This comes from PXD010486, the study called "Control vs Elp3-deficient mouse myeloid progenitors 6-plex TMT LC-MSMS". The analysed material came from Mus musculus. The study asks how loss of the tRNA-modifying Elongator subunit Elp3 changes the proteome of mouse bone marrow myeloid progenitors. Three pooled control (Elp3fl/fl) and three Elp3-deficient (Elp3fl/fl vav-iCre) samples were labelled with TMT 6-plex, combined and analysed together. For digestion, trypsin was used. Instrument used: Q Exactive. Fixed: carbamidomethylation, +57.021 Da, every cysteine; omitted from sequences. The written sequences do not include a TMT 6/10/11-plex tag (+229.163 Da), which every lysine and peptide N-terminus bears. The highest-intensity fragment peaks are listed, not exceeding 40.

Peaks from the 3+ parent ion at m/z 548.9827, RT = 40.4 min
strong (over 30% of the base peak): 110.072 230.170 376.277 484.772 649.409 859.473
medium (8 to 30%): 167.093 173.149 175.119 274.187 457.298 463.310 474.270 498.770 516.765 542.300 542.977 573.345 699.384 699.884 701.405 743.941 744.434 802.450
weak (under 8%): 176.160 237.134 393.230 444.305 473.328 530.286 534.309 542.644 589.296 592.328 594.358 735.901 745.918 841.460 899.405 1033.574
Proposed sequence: TLEQTGHVSSK 99%
Formula: C65[13C]8H123N17[15N]2O23
Backbone bonds with an ion: 8 of 10
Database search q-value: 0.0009
Protein match: Ras GTPase-activating-like protein IQGAP2 (Iqgap2, Q3UQ44)
Species: Mus musculus
Measured neutral mass: 1643.926 Da
What each peak is: 376.277 (y1 +K) | 463.310 (y2 +S) | 649.409 (y4 +VS) | 444.305 (b2 +TL) | 573.345 (b3 +E) | 701.405 (b4 +Q) | 802.450 (b5 +T) | 859.473 (b6 +G) | 498.770 (b7++ +H) | 841.460 (b6-H2O) | 542.977 (precursor-H2O+++) | 237.134 (int HV) | 110.072 (imm H) | 230.170 (tag ion)